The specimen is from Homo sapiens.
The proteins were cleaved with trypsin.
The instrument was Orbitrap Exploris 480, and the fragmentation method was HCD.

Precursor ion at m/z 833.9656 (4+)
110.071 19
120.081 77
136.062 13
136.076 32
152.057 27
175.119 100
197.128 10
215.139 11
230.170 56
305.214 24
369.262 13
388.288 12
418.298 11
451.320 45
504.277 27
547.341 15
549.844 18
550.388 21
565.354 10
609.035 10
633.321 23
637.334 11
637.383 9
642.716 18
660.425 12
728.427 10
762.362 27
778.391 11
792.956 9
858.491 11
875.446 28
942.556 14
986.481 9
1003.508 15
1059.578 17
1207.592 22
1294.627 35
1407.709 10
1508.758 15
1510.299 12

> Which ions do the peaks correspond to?
175.119  y1
120.081  F immonium
1294.627  y11
136.076  Y immonium
875.446  y7
762.362  y6
504.277  y4
305.214  whole tag
633.321  y5
1207.592  y10
549.844  b4++
642.716  b8+++
1508.758  y13
1003.508  y8
369.262  b1++
215.139  int TI
728.427  b11+++
609.035  b7+++
1407.709  y12
565.354  b6+++
197.128  int TI-H2O
986.481  y8-NH3

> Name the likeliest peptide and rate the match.
[TMTpro]-K[TMTpro]VFDK[TMTpro]YMTISGFQIEETIDR
How sure: almost certain, 99%
Other possibilities: -

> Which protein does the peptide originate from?
Annexin A5 (ANXA5, P08758), residues 208 to 227.